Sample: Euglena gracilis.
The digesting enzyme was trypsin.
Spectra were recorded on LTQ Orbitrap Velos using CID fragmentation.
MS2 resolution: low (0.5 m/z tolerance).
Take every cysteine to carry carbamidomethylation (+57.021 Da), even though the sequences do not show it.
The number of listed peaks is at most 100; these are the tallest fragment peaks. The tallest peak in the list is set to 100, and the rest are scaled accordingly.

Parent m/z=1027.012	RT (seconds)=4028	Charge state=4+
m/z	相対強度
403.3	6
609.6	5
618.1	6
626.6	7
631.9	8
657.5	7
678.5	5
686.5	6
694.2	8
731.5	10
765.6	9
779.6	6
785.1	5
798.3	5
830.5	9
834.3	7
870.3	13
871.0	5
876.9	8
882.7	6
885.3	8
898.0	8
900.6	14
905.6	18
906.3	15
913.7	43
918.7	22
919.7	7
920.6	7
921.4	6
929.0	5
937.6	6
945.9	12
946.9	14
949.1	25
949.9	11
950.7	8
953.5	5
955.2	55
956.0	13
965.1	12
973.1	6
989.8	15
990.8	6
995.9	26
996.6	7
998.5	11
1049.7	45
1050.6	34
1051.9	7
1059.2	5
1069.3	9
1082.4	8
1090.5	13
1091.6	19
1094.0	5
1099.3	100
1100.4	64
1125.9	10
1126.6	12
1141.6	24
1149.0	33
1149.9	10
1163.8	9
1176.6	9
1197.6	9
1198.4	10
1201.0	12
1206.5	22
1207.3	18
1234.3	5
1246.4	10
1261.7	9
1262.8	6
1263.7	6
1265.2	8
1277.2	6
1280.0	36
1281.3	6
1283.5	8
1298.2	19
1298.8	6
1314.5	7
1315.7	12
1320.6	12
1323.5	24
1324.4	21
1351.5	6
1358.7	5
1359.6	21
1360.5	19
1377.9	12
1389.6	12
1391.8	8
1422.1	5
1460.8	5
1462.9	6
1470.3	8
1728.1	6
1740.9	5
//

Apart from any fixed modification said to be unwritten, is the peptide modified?
Yes. To report: oxidation on M4 and oxidation on M15.

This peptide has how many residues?
37 residues.

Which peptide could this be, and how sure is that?
TIVM(+15.99)GVNHTEYQASM(+15.99)DVVSNASCTTNCLAPLVHVLLK (prob. 0.98)

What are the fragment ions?
609.6,y5
731.5,b7
905.6,b16^2
906.3,y25^3
913.7,y16^2
918.7,y8
919.7,y8 iso1
949.1,y17^2 or y26^3
955.2,b17^2
989.8,y9
990.8,y9 iso1
1049.7,y19^2
1099.3,y20^2
1125.9,y30^3
1149.0,y21^2
1163.8,y31^3
1261.7,b11
1280.0,y23^2
1320.6,b36^3
1323.5,y24^2
1389.6,b12
1422.1,b26^2
1460.8,b13